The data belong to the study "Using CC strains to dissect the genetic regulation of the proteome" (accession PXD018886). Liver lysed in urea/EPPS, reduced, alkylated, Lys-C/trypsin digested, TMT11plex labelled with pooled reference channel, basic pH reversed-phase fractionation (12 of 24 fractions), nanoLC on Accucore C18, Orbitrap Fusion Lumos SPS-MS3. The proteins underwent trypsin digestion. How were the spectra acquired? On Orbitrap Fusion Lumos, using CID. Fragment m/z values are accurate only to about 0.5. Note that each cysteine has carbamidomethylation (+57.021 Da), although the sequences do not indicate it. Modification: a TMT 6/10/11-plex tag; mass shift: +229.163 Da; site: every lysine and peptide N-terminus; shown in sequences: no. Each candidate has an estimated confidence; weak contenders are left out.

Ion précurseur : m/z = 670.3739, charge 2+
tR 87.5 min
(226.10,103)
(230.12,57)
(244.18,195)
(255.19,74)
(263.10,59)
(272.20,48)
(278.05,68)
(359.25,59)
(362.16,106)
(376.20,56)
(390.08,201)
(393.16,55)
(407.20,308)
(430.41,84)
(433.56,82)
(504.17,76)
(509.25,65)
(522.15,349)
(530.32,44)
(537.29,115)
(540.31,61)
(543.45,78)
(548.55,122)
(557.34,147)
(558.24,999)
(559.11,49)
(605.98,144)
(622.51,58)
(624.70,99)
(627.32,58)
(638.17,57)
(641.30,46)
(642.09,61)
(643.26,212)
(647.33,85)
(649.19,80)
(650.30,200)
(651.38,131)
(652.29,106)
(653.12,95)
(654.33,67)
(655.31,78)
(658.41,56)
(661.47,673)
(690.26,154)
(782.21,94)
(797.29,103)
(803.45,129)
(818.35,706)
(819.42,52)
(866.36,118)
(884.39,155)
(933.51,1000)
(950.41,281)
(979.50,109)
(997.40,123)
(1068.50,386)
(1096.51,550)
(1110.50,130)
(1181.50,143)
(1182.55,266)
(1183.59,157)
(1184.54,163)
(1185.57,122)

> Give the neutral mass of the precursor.
Using (m/z − 1.00728) × 2, the mass is 1338.733 Da.

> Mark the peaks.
[(690.26, "y6"), (803.45, "y7 +L"), (950.41, "y8 +F"), (390.08, "b1 +C"), (537.29, "b2 +F"), (650.30, "b3 +L"), (797.29, "b4 +F"), (884.39, "b5 +S"), (997.40, "b6 +I"), (1068.50, "b7 +A"), (255.19, "y2-NH3"), (263.10, "y5-H2O²⁺"), (393.16, "y7-H2O²⁺"), (866.36, "b5-H2O"), (979.50, "b6-H2O"), (362.16, "a1"), (509.25, "a2"), (661.47, "precursor-H2O²⁺")]

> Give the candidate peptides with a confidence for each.
CFLFSIAPR, firm

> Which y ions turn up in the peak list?
y6, y7 and y8.

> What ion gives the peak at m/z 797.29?
The m/z 797.29 peak is b4, meaning the first 4 residues (CFLF), charge 1+.

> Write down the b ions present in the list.
b1, b2, b3, b4, b5, b6 and b7.